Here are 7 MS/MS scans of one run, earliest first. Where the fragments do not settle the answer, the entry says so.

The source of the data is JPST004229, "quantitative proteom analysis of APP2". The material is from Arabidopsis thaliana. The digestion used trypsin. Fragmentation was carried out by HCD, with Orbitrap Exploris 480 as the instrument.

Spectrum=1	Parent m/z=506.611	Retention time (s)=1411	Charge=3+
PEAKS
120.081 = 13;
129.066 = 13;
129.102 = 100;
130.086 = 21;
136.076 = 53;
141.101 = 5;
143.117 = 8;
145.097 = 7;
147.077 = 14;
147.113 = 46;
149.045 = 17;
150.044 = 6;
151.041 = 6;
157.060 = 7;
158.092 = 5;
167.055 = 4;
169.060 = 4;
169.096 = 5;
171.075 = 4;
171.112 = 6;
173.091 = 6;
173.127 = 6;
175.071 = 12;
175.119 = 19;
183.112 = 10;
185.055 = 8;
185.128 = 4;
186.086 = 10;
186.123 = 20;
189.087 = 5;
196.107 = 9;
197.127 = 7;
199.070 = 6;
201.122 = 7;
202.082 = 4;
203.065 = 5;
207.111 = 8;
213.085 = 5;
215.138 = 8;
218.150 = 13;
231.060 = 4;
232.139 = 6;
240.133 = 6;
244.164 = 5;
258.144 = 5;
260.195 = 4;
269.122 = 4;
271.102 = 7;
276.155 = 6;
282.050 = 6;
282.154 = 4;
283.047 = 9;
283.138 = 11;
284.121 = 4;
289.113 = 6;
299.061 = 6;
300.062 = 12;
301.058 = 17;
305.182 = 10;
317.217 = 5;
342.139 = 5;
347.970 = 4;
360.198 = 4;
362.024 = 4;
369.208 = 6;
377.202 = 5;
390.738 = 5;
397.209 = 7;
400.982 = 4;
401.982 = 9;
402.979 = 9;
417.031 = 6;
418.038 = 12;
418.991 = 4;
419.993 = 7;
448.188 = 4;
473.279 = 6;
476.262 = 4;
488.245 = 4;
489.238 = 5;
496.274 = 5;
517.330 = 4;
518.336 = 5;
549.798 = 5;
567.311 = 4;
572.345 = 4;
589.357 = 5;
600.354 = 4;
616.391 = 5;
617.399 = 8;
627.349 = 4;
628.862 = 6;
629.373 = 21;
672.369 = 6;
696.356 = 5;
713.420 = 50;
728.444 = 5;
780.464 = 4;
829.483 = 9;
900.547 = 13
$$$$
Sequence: SSSGGGGKPTILVTEK
Confidence in the match: confident, 99%
Other contenders: none in contention
Peak assignments:
129.102 → y1-18
130.086 → y1-17
147.077 → a2
147.113 → y1
157.060 → b2-18
175.071 → b2
258.144 → y2-18
276.155 → y2
377.202 → y3
589.357 → y5
600.354 → y12(2+)
628.862 → y13(2+)
672.369 → y14(2+)
900.547 → y8

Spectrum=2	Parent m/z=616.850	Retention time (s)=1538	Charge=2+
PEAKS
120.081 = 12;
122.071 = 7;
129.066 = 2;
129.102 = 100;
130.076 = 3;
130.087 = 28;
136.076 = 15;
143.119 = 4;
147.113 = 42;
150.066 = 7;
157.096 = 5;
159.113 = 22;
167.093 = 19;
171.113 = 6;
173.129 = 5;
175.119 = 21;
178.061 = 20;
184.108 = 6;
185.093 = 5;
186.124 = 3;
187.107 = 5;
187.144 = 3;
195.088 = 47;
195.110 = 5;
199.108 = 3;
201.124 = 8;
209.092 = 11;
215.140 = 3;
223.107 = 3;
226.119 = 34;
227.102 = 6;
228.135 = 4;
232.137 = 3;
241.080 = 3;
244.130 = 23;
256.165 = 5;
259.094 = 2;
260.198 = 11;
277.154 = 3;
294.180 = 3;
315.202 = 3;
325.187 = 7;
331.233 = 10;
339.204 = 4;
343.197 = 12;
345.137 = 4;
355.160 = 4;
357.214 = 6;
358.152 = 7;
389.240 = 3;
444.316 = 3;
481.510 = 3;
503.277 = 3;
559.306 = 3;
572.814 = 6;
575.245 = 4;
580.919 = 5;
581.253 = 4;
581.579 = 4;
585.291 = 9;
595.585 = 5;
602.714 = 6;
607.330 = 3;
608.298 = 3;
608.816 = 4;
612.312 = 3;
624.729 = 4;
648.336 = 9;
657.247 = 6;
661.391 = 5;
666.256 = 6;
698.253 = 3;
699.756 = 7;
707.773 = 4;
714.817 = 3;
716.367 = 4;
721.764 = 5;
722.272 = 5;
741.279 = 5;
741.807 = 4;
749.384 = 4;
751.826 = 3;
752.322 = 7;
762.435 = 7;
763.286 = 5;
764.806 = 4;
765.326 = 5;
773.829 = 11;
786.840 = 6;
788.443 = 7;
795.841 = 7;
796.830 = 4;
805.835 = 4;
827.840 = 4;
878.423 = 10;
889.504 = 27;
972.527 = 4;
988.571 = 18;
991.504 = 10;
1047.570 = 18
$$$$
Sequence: DKVTNETIALK via the M+1 peak
Confidence in the match: confident, 99%
Other contenders: none in contention
Peak assignments:
129.102 → y1-18
130.087 → y1-17
147.113 → y1
226.119 → b2-18
227.102 → b2-17
244.130 → b2
260.198 → y2
315.202 → a3
325.187 → b3-18
331.233 → y3
343.197 → b3
444.316 → y4
788.443 → y7
889.504 → y8
988.571 → y9

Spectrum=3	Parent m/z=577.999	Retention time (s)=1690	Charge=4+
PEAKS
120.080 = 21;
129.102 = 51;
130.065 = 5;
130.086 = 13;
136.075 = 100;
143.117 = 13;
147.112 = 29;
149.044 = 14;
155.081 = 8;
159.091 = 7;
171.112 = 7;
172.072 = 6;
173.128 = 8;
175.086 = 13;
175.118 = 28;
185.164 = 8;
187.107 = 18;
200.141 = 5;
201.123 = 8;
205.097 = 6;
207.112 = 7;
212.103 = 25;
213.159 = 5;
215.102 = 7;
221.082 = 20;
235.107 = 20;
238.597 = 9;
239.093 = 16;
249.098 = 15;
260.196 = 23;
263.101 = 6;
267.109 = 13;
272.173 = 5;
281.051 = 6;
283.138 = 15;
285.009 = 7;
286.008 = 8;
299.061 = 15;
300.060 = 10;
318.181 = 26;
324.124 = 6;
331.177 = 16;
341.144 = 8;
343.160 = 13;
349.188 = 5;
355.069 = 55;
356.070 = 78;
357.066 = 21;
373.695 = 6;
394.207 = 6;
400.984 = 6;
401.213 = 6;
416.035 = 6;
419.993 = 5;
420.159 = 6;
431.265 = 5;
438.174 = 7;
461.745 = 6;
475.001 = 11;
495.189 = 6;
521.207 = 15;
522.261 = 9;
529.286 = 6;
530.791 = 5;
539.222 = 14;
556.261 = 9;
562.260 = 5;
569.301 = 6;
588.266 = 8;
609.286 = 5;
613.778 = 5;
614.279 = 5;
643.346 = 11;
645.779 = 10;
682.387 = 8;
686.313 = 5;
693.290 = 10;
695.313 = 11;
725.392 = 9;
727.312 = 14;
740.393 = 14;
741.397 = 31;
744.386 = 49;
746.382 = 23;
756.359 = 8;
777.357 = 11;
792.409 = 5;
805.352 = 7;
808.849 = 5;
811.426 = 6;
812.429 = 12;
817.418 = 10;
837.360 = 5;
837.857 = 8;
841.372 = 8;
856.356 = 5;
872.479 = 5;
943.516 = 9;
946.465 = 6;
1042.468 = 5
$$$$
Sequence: EHGNTPGYYDGRYW(+31.99)TMW(+15.99)K
Confidence in the match: likely, 70%
Other contenders: EHGNTPGYYDGRYWTM(+15.99)W(+31.99)K - unlikely, 10%; EHGNTPGYYDGRYW(+31.99)TM(+15.99)WK - unlikely, 5%
Peak assignments, taking the likeliest candidate:
129.102 → y1-18
130.086 → y1-17
136.075 → immonium Y
147.112 → y1
159.091 → immonium W
249.098 → b2-18
267.109 → b2
324.124 → b3
331.177 → y2-18
349.188 → y2
420.159 → b4-18
438.174 → b4
521.207 → b5-18
539.222 → b5
588.266 → y8(2+)
645.779 → y9(2+)
693.290 → b7
727.312 → y10(2+)
808.849 → y11(2+)
837.360 → y12(2+)
837.857 → y12(2+) 13C
856.356 → b8

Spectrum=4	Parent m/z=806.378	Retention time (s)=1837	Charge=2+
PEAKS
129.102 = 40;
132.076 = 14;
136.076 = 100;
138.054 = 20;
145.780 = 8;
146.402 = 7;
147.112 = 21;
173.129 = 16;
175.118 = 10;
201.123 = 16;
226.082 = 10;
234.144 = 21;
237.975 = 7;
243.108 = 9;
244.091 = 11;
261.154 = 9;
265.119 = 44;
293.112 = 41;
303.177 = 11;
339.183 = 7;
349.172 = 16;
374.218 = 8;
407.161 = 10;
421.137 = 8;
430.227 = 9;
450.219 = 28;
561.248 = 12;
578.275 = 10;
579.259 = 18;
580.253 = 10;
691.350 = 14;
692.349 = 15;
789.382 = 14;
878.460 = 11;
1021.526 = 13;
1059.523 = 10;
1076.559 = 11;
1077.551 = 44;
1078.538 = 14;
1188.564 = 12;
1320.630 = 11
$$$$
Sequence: YENQGTNLLQ(+0.98)TDSK
Confidence in the match: likely, 70%
Other contenders: YENQGTN(+0.98)LLQTDSK - unlikely, 25%
Peak assignments, taking the likeliest candidate:
129.102 → y1-18
136.076 → immonium Y
147.112 → y1
226.082 → internal-EN-18
234.144 → y2
243.108 → internal-NQ
244.091 → internal-EN
265.119 → a2
293.112 → b2
349.172 → y3
407.161 → b3
450.219 → y4
561.248 → y5-18
579.259 → y5
692.349 → y6
1059.523 → y10-18
1077.551 → y10
1188.564 → y11-17

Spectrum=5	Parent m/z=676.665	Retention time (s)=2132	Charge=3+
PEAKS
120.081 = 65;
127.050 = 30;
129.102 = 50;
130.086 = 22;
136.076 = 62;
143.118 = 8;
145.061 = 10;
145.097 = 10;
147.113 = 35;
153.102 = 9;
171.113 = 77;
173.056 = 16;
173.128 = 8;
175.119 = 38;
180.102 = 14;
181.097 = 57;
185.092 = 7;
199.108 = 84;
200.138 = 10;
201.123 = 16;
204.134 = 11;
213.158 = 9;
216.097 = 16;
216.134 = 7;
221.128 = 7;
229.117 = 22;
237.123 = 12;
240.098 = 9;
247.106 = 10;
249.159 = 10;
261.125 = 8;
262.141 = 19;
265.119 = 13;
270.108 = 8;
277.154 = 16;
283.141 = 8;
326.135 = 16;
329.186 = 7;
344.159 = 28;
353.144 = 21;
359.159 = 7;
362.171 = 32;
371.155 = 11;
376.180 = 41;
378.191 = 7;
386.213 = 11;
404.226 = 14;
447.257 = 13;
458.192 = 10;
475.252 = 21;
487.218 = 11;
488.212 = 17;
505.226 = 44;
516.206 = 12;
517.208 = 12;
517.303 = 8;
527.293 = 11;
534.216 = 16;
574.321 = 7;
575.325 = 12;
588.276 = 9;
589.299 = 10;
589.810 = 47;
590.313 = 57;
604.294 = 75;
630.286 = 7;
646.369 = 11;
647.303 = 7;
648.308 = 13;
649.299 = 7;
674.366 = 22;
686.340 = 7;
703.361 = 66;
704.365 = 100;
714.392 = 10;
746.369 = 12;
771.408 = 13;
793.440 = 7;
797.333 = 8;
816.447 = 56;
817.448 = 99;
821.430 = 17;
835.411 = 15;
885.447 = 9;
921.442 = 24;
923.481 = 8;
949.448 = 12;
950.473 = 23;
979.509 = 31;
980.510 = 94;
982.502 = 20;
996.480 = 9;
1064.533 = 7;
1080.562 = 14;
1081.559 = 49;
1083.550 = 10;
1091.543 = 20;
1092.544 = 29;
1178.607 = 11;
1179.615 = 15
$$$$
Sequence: LREQFFEQNGGGM(+15.99)LTQR via the M+1 peak
Confidence in the match: probable, 90%
Other contenders: none in contention
Peak assignments:
120.081 → immonium F
175.119 → y1
386.213 → y3-18
404.226 → y3
517.303 → y4
527.293 → b4
588.276 → b9-17(2+)
646.369 → a5
674.366 → b5
703.361 → y6-18
704.365 → y6-18 13C
714.392 → y7-64
771.408 → y8-64
793.440 → a6
821.430 → b6
835.411 → y8
885.447 → y9-64
949.448 → y9
950.473 → b7

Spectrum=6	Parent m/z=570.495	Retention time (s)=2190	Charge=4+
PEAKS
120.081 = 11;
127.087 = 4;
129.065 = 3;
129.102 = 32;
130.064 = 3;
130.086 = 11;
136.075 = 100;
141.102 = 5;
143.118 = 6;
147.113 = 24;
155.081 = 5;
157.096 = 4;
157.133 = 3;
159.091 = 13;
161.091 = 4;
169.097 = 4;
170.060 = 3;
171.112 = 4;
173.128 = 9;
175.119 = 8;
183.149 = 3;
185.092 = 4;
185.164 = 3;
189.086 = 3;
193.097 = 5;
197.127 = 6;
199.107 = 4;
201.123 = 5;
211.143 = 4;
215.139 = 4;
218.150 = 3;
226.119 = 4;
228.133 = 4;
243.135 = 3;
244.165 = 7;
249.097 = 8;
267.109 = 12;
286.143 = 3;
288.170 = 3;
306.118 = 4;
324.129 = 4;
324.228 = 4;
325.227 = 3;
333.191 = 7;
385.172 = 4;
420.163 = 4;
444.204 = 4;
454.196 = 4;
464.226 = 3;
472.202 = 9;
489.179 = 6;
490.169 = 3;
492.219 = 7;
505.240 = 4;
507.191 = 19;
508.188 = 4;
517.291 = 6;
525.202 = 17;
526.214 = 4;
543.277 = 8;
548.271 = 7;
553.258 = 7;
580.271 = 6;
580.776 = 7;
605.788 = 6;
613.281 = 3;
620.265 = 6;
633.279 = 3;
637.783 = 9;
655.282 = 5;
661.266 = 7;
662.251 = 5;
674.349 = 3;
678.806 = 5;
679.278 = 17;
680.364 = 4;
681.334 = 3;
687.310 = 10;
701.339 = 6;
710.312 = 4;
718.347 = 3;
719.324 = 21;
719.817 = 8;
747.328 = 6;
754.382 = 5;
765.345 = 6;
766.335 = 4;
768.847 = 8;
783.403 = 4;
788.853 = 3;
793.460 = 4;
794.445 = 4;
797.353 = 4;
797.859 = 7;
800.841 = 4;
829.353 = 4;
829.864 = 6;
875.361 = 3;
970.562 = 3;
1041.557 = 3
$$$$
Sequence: EHGNSPGYYDGRYW(+31.99)TMWK
Confidence in the match: likely, 65%
Other contenders: EHGNSPGYYDGRYWTM(+31.99)WK - unlikely, 15%; anything else - unlikely, 20%
Peak assignments, taking the likeliest candidate:
127.087 → internal-PG-28
129.102 → y1-18
130.086 → y1-17
136.075 → immonium Y
147.113 → y1
155.081 → internal-PG
157.096 → internal-SP-28
159.091 → immonium W
185.092 → internal-SP
249.097 → b2-18
267.109 → b2
306.118 → b3-18
324.129 → b3
333.191 → y2
420.163 → b4-18
464.226 → y3
492.219 → internal-YDGR
507.191 → b5-18
525.202 → b5
580.271 → y8(2+)
580.776 → y8(2+) 13C
637.783 → y9(2+)
661.266 → b7-18
662.251 → b7-17
679.278 → b7
710.312 → y10-18(2+)
719.324 → y10(2+)
765.345 → y5-18
766.335 → y5-17
800.841 → y11(2+)
829.353 → y12(2+)

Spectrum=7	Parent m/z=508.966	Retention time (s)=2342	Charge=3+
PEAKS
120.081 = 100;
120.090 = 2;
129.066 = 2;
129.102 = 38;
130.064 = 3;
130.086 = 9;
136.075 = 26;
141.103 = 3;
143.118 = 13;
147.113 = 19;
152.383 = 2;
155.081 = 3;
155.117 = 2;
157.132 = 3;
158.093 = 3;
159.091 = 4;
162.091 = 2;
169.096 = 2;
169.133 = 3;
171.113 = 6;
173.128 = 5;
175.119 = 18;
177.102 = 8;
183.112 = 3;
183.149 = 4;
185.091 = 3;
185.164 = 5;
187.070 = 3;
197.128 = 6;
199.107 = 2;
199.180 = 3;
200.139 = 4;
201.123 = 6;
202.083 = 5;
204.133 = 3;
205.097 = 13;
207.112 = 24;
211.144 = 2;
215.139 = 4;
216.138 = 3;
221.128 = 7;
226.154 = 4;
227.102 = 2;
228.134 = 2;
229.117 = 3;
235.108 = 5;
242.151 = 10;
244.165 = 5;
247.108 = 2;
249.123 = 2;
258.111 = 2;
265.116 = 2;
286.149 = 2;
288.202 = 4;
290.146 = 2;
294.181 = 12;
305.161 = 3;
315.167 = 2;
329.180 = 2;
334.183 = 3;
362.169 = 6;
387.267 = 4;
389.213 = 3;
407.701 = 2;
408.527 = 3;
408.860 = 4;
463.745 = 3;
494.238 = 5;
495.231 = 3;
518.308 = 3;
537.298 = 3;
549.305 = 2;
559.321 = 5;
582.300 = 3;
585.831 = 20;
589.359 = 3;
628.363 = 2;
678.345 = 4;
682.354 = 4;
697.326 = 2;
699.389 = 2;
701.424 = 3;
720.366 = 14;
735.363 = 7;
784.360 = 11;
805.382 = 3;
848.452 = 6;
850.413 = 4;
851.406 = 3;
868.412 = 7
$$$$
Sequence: AGLIPPKPM(+31.99)VVVGSK
Confidence in the match: possible, 40%
Other contenders: anything else - possible, 60%
Peak assignments:
129.066 → b2
129.102 → y1-18
130.086 → y1-17
147.113 → y1
242.151 → b3
559.321 → b11-18(2+)
585.831 → y11(2+)
848.452 → y8